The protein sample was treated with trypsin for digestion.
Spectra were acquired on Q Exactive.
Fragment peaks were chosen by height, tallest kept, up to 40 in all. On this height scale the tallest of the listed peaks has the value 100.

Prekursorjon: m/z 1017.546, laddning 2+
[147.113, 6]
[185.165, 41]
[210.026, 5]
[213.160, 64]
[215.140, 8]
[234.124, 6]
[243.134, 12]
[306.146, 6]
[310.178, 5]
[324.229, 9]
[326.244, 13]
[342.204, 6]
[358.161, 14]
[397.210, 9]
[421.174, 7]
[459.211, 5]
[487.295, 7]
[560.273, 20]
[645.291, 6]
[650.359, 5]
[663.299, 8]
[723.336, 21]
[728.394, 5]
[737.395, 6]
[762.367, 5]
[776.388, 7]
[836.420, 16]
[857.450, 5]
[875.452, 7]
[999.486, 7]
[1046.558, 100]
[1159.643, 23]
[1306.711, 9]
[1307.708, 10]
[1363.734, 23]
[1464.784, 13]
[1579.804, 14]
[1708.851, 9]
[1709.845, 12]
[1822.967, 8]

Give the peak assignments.
y1 +K	147.11
y2 +Y	310.18
y3 +S	397.21
y4 +Y	560.27
y5 +Y	723.34
y6 +L	836.42
y8 +PI	1046.56
y9 +I	1159.64
y10 +F	1306.71
y11 +G	1363.73
y12 +T	1464.78
y13 +D	1579.80
y14 +E	1708.85
b2 +IV	213.16
b3 +L	326.24
b8	875.45
b8-H2O	857.45
a2	185.17
internal-LE-CO	215.14
internal-LE	243.13
internal-TGF	306.15
internal-IPI	324.23
internal-VLE	342.20
internal-LED	358.16
internal-DTGF	421.17
internal-LEDT	459.21
internal-PILY	487.30
internal-PILYY	650.36
y10 M+1	1307.71
y14 M+1	1709.85

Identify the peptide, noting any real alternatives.
IVLEDTGFIPILYYSYK - 99%

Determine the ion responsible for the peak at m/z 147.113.
It is y1 at m/z 147.113: the last residue (K), charge 1+.

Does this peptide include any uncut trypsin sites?
No, none.

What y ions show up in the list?
y1, y2, y3, y4, y5, y6, y8, y9, y10, y11, y12, y13 and y14.